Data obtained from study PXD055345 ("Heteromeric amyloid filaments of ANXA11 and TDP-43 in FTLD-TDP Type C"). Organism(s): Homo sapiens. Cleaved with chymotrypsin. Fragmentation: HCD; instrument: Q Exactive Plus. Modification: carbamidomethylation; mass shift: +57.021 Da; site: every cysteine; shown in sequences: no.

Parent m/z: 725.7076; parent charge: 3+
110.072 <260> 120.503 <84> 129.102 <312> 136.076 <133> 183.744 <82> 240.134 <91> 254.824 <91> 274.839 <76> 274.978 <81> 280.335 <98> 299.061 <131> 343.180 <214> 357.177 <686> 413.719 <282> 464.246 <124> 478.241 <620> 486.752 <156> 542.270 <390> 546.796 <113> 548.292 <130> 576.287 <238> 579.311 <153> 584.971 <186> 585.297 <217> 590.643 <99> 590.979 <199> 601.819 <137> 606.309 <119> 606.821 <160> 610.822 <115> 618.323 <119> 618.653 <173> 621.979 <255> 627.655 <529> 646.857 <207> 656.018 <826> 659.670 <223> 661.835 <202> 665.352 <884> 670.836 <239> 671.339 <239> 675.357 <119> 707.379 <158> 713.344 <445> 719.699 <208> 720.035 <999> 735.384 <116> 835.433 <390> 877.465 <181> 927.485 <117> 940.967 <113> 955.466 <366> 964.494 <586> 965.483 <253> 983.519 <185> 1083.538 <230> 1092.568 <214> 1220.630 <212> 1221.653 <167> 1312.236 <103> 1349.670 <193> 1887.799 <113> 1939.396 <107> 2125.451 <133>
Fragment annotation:
707.38: y5
835.43: y6 +Q
964.49: y7 +E
1092.57: y8 +K
546.80: y8^2+
1220.63: y9 +Q
610.82: y9^2+
1349.67: y10 +E
675.36: y10^2+
576.29: b4
713.34: b5 +H
357.18: b5^2+
413.72: b6^2+ +L
955.47: b7 +E
478.24: b7^2+
1083.54: b8 +Q
542.27: b8^2+
606.31: b9^2+ +K
670.84: b10^2+ +E
940.97: b14^2+
601.82: y9-H2O^2+
661.84: b10-H2O^2+
548.29: a4
719.70: precursor-H2O^3+
720.04: precursor-NH3^3+
110.07: H immonium
136.08: Y immonium
671.34: b10^2+ isotope
Proposed peptide: RYQQHLEQKEQQRQIY [99%]
Modifications: none
Mass error: +1.3 ppm
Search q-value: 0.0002
Protein's organism: Homo sapiens